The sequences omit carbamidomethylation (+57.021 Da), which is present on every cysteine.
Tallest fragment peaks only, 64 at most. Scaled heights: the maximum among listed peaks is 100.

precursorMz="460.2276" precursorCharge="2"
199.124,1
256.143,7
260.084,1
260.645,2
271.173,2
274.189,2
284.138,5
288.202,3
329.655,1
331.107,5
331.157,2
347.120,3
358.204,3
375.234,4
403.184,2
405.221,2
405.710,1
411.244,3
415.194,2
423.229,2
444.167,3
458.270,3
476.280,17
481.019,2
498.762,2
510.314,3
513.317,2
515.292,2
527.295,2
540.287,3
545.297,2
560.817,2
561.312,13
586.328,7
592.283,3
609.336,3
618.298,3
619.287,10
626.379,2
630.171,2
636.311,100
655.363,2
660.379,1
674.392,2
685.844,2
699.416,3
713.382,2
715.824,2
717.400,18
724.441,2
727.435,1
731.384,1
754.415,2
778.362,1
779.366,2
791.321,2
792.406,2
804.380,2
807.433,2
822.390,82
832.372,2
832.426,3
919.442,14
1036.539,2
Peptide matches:
* PWCTSLR | 99%
PTMs: only the fixed ones; Formula: C40H62N12O11S; Explained intensity: 67%; Neutral mass: 918.441 Da
Annotation:
ion	m/z
a2+	256.143
y2-NH3+	271.173
b2+	284.138
y2+	288.202
y3-NH3+	358.204
y3+	375.234
y6-NH3++	403.184
b3+	444.167
y4-H2O+	458.270
y4+	476.280
y5-H2O+	618.298
y5-NH3+	619.287
y5+	636.311
y6-H2O+	804.380
y6+	822.390
precursor+	919.442

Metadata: Organism: Mus musculus. Conditions of this sample: treatment: proximity-dependent biotinylation of Lima1 interactors; extract: anti-biotin antibody enrichment of biotinylated peptides. Proteolysis: trypsin. Source instrument: timsTOF Pro. The software merged each recognised isotope cluster into one peak at charge 1.